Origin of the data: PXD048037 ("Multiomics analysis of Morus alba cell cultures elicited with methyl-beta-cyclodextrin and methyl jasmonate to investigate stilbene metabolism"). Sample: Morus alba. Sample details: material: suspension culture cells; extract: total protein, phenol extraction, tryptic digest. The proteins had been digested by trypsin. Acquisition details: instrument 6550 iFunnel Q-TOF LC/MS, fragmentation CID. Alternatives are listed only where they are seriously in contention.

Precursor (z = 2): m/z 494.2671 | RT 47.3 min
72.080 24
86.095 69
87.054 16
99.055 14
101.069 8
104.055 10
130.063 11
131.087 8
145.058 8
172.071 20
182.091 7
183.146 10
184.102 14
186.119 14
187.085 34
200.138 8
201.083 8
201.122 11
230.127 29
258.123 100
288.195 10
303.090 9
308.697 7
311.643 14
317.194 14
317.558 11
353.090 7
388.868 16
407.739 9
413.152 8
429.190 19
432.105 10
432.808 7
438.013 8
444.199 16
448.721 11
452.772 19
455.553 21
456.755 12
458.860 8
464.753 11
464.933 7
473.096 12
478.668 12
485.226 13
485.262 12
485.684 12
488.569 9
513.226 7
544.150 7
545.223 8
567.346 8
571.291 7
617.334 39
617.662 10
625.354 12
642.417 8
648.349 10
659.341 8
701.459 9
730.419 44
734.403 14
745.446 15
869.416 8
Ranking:
1) AWLSNVAAR | 90%
Modifications: none
Elemental formula: C44H70N14O12
Mass error: -10.2 ppm
Intensity explained: 36%
Cleavages seen: 3 of 8
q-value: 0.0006
Protein match: 3-oxoacyl-[acyl-carrier-protein] reductase FabG (L484_014679, W9SM73)
Measured neutral mass: 986.520 Da
Stretches of unproven order: A1-W2, S4-V6, A7-R9
Peak labels: 317.194 is y3, 617.334 is y6, 730.419 is y7, 258.123 is b2, 230.127 is a2, 485.262 is prec-H2O²⁺, 72.080 is imm V, 86.095 is imm L/I, 87.054 is imm N